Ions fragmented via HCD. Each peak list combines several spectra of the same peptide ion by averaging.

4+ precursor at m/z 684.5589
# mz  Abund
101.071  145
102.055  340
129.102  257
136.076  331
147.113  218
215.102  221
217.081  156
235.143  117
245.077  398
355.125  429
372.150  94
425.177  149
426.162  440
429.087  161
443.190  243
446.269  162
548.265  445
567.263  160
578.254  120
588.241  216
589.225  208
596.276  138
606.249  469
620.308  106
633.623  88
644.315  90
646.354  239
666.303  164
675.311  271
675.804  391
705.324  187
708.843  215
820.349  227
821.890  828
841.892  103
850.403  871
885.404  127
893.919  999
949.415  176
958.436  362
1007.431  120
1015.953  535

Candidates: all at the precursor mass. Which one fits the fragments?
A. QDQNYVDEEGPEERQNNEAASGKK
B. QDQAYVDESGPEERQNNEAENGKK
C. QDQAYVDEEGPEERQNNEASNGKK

B. Matched ions (b and y): 2 for A, 18 for B and 12 for C.

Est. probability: 99%
Peak labels: a1 = 101.071, Imm-E = 102.055, y1-H2O = 129.102, Imm-Y = 136.076, y1 = 147.113, int VD = 215.102, int ES = 217.081, int DE = 245.077, b3-NH3 = 355.125, b3 = 372.150, b4-H2O = 425.177, b4-NH3 = 426.162, b4 = 443.190, y4 = 446.269, y14^3+ = 548.265, y15^3+ = 567.263, a5 = 578.254, b5-H2O = 588.241, b5-NH3 = 589.225, y16^3+ = 596.276, b5 = 606.249, y11^2+ = 644.315, y6 = 646.354, b6 = 705.324, y12^2+ = 708.843, b7 = 820.349, y14^2+ = 821.890, y15-NH3^2+ = 841.892, y15^2+ = 850.403, y16-NH3^2+ = 885.404, y16^2+ = 893.919, y17^2+ = 958.436, y18-NH3^2+ = 1007.431, y18^2+ = 1015.953